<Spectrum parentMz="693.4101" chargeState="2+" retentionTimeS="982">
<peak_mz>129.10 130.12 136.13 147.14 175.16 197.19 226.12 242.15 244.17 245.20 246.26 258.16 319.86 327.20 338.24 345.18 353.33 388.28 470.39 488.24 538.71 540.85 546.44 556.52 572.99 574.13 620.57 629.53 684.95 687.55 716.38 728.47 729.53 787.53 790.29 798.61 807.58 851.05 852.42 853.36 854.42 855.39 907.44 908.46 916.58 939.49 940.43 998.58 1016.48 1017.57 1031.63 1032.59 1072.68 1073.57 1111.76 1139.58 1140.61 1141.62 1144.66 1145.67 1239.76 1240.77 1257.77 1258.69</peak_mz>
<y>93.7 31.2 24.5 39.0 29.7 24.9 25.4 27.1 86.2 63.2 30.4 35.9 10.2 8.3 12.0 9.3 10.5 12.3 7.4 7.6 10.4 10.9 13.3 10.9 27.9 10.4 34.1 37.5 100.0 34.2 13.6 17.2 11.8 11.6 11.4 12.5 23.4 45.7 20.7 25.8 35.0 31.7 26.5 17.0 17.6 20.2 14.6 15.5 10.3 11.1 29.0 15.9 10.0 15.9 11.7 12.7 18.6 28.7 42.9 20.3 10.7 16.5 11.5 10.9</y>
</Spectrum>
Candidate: KIIDSVRGELQK (0.99)
Elemental formula: C60H108N18O19
Monoisotopic mass: 1384.8038 Da
Backbone bonds with an ion: 7 of 11
Protein's organism: Homo sapiens
Order not fixed by the main ion series: S5-E9
Assignments:
* 129.10 = y1-H2O
* 147.14 = y1
* 242.15 = b2
* 327.20 = a3
* 338.24 = b3-NH3
* 388.28 = y3
* 470.39 = b4
* 556.52 = b10^2+ or y5-H2O
* 572.99 = y10^2+
* 620.57 = b11^2+ or y11-H2O^2+
* 629.53 = y11^2+
* 852.42 = b8-NH3
* 916.58 = y8
* 998.58 = b9
* 1031.63 = y9
* 1032.59 = y9 isotope
* 1111.76 = b10
* 1144.66 = y10
* 1145.67 = y10 isotope
* 1239.76 = b11
* 1240.77 = y11-NH3
* 1257.77 = y11
* 1258.69 = y11 isotope

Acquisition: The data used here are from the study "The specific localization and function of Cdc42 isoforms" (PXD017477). The sample derives from Homo sapiens. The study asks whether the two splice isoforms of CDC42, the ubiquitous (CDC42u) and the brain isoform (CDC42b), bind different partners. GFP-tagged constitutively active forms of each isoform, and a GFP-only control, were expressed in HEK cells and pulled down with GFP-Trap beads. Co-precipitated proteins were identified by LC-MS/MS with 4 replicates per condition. Conditions of this sample: strain: HEK; material: cell lysate; extract: GFP-Trap immunoprecipitation, on-bead trypsin/LysC digest; time: 2 days after transfection. Cleaved with trypsin. Precursors were fragmented using HCD; instrument: Orbitrap Fusion. The fragment scans are low resolution (about ±0.5 m/z).